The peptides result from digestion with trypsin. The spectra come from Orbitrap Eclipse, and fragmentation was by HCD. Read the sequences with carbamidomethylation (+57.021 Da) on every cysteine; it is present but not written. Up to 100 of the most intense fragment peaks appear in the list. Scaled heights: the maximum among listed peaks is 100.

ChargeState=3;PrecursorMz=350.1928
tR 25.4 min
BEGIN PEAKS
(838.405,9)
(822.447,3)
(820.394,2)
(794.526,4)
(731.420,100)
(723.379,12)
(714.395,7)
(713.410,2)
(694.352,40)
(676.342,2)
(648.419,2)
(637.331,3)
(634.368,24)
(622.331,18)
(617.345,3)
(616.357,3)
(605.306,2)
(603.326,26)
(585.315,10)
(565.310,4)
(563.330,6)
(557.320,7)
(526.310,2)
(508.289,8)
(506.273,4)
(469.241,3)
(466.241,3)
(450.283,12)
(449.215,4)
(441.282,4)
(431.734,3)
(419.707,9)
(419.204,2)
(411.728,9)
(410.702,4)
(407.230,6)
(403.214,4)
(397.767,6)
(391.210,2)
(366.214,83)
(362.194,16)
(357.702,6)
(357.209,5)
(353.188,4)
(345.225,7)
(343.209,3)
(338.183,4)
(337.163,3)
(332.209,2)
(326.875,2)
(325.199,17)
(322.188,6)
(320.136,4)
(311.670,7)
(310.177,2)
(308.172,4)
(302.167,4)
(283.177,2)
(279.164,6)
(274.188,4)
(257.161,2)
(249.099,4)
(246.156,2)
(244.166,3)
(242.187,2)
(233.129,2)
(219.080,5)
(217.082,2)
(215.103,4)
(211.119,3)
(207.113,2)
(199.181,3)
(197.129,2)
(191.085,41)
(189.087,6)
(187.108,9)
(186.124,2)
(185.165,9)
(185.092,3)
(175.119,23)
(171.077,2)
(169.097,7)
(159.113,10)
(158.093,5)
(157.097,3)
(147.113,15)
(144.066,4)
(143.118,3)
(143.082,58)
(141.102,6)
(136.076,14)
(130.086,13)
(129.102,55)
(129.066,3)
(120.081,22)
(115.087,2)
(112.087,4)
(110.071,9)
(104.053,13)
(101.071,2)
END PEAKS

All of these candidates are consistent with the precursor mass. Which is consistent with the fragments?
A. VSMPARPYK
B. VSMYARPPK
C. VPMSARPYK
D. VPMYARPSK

Best fit: A
Matched b and y ion counts: 9 for A, 6 for B, 6 for C and 2 for D.

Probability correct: 99%
Fragment annotation: y1 at 147.113; y2 at 310.177; y3 at 407.230; y4 at 563.330; y5 at 634.368; y6 at 731.420; y6++ at 366.214; y7++ at 431.734; b2 at 187.108; y1-H2O at 129.102; y1-NH3 at 130.086; y5-NH3 at 617.345; y6-NH3 at 714.395; y6-NH3++ at 357.702; y8-H2O++ at 466.241; b2-H2O at 169.097; a2 at 159.113; internal-PAR at 325.199; internal-PARPY at 585.315; imm. M at 104.053; imm. R-NH3 at 112.087; imm. Y at 136.076